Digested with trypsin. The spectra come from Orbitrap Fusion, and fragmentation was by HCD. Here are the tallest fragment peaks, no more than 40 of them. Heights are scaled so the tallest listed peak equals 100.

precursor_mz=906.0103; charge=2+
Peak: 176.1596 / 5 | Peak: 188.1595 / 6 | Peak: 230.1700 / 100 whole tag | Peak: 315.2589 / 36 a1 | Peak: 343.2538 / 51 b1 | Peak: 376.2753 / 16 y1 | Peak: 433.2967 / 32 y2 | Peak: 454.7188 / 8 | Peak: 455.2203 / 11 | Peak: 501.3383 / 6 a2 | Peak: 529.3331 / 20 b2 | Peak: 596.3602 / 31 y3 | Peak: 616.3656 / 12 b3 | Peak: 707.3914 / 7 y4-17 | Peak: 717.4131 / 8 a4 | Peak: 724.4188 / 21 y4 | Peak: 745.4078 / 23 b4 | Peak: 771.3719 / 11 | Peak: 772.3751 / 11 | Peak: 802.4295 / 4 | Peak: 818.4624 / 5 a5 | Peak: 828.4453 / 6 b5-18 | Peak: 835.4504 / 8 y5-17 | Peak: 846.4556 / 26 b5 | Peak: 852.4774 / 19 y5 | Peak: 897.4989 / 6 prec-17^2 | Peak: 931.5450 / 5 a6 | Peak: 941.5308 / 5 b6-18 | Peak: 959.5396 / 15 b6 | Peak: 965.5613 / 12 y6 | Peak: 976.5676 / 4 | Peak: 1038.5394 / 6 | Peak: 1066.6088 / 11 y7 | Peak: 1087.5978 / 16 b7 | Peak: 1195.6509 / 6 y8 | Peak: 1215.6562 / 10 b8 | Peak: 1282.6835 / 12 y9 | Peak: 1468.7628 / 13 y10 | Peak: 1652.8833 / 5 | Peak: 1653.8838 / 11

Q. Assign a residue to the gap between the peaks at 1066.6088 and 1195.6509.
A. Observed difference: 129.0421. Matching residue: glutamate (E). Residue mass: 129.0426.

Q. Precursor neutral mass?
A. 1810.006 Da, obtained as 2 × (m/z − 1.00728).

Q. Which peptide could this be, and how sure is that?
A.
1) [TMT6plex]-IWSETLQQYGK[TMT6plex] (near certain)

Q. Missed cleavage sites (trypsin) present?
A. None present.

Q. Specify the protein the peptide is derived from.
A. RH24570p (CG2907, Q8IGG7), residues 86 to 96 (other genes whose proteins hold it: 1).

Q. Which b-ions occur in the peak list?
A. b1, b2, b3, b4, b5, b6, b7 and b8.

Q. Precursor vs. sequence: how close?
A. Against the calculated m/z of 906.0088, the error is +1.6 ppm.